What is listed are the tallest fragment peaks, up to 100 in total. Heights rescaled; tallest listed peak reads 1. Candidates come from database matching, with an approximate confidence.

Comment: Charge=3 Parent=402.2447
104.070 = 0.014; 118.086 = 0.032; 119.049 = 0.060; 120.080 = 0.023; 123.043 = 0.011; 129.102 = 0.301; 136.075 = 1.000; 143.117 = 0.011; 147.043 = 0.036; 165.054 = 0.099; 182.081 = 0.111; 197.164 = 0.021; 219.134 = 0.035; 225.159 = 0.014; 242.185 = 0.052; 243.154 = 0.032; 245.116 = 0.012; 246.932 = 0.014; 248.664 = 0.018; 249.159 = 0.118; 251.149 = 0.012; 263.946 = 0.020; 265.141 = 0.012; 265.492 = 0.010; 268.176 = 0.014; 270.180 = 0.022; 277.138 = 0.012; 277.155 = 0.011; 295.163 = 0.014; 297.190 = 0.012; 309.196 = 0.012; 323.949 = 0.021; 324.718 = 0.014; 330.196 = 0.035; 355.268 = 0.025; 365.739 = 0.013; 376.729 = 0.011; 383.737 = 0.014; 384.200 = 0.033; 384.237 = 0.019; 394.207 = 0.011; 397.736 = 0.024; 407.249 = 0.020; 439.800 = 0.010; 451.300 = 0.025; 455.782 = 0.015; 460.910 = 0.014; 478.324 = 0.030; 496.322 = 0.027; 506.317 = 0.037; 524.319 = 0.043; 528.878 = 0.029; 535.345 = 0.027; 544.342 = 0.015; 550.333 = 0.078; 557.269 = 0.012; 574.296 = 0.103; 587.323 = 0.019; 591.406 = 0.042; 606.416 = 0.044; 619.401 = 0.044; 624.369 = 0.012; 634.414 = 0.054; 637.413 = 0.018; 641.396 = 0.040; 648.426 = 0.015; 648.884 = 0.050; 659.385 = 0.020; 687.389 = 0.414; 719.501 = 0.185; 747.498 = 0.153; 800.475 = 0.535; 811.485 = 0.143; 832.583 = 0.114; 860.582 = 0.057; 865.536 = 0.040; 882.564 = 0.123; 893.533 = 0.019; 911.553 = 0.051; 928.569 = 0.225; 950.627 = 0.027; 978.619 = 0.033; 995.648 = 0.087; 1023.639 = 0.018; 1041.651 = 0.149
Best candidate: YLKLHRVIY
Probability correct: 99%
Not ruled out: nothing close
Chemical formula: C59H93N15O12
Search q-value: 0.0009
Matched peaks: 136.075 (Imm-Y) | 182.081 (y1+) | 242.185 (int LK) | 249.159 (a2+) | 251.149 (int LH) | 277.155 (b2+) | 295.163 (y2+) | 355.268 (int LKL) | 397.736 (b6-NH3++) | 407.249 (int LHR) | 455.782 (b7++) | 506.317 (int LHRV) | 535.345 (int KLHR) | 550.333 (y4+) | 687.389 (y5+) | 800.475 (y6+) | 811.485 (b6+) | 893.533 (b7-NH3+) | 911.553 (y7-NH3+) | 928.569 (y7+) | 995.648 (a8+) | 1023.639 (b8+) | 1041.651 (y8+)

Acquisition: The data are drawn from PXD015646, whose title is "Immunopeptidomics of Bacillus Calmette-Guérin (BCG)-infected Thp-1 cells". Experimental condition: organism: Homo sapiens infected with Mycobacterium bovis BCG; strain: THP-1; material: macrophage-like cells (PMA-differentiated); treatment: infection with BCG-GFP; extract: HLA class I-bound peptides (W6/32 immunoprecipitation); fraction: pooled even HPLC fractions. Data were acquired on peptides that had not been treated with a protease. Instrument used: Orbitrap Fusion Lumos.